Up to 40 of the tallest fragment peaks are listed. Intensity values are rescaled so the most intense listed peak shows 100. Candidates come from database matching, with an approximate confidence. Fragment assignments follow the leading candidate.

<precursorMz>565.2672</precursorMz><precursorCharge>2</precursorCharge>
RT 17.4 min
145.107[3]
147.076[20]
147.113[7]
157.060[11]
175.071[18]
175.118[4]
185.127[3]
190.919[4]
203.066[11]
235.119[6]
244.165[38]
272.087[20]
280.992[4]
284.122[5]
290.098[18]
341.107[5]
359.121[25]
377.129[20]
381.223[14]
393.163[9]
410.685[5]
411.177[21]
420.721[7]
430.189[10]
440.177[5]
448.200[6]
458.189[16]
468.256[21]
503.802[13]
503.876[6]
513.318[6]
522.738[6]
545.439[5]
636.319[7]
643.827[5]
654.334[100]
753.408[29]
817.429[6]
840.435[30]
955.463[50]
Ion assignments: {"147.11": "y1+", "244.17": "y2+", "381.22": "y3+", "468.26": "y4+", "654.33": "y5+", "753.41": "y6+", "840.44": "y7+", "420.72": "y7++", "955.46": "y8+", "175.07": "b2+", "290.10": "b3+", "377.13": "b4+", "636.32": "y5-H2O+", "157.06": "b2-H2O+", "272.09": "b3-H2O+", "359.12": "b4-H2O+", "458.19": "b5-H2O+", "147.08": "a2+", "203.07": "int(SD)", "235.12": "int(HP)", "393.16": "int(WSH-H2O)", "411.18": "int(WSH)"}
Peptide candidates:
#1 SSDSVWSHPK: near certain, 99%
Calculated monoisotopic mass: 1128.5200 Da | Share of listed intensity explained: 83% | Cleavages seen: 8 of 9 | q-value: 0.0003 | Residues whose order the peaks leave open: none

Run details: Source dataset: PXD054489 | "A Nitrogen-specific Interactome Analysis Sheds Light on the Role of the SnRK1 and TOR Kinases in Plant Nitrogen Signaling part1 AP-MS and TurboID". The sample was obtained from Arabidopsis thaliana. Sample conditions: strain: PSB-D cell culture; material: cell suspension culture cells. Protein digestion was performed with trypsin. Source instrument: Q Exactive.